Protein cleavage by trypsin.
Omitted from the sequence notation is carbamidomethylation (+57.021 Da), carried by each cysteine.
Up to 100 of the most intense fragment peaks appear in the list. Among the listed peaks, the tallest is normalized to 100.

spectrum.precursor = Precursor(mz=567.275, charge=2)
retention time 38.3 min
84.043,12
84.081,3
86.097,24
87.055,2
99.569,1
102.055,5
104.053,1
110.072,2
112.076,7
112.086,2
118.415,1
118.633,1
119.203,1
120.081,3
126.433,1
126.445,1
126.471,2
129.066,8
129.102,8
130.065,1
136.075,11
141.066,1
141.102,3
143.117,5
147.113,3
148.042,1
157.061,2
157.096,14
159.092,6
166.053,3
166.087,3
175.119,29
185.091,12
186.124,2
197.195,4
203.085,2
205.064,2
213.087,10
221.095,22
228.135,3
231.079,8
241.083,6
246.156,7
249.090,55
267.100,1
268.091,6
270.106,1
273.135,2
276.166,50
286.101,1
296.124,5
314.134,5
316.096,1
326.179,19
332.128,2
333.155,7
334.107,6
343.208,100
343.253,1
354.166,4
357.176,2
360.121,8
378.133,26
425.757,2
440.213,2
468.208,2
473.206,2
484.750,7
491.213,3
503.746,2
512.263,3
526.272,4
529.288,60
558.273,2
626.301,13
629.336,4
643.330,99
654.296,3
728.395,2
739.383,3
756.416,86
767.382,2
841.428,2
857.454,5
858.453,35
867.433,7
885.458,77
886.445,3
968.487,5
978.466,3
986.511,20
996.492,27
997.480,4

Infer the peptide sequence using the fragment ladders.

The precursor sits at m/z 567.275 with charge 2+, so the neutral mass is 1132.535 Da.

Stepping through the y ions from the C-terminus, beginning from water plus a proton (19.018):
y1 175.119: +156.101 = R
y2 246.156: +71.037 = A
y3 343.208: +97.052 = P
y4 529.288: +186.080 = W
y5 643.330: +114.042 = N
y6 756.416: +113.086 = L/I
y7 885.458: +129.042 = E
y8 986.511: +101.053 = T
The gap from the last y ion to the whole peptide (MH+) is 147.03, which corresponds to M(+15.99)

Series: b; read from: N-terminus; start: a proton (1.007):
b2 249.090: +248.083 = a gap that fits M(+15.99) + T (order open)
b3 378.133: +129.043 = E
b4 491.213: +113.080 = L/I

Sequence matched: M[+15.9949]TELNWPAR (theoretical mass 1132.534 Da). The ladders do not distinguish L from I.

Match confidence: 0.99
Assignments: y3 (343.21), y5 (643.33), y6 (756.42), y7 (885.46), y4 (529.29), b2 (249.09), y1 (175.12), b3 (378.13), imm(L/I) (86.10), a2 (221.10), y8 (986.51), y3-NH3 (326.18), y5-NH3 (626.30), b2-CH4SO (185.09), imm(E-H2O) (84.04), b3-H2O (360.12), b2-H2O (231.08), y8-H2O 2+ (484.75), y2 (246.16), imm(W) (159.09), b3-CH4SO (314.13), imm(E) (102.06), y8-H2O (968.49), LN internal (228.14), y6-NH3 (739.38), y4-NH3 (512.26), b4 (491.21), ELN internal (357.18), imm(N) (87.06), b4-H2O (473.21), imm(R-NH3) (112.09), prec-H2O 2+ (558.27), imm(M) (104.05)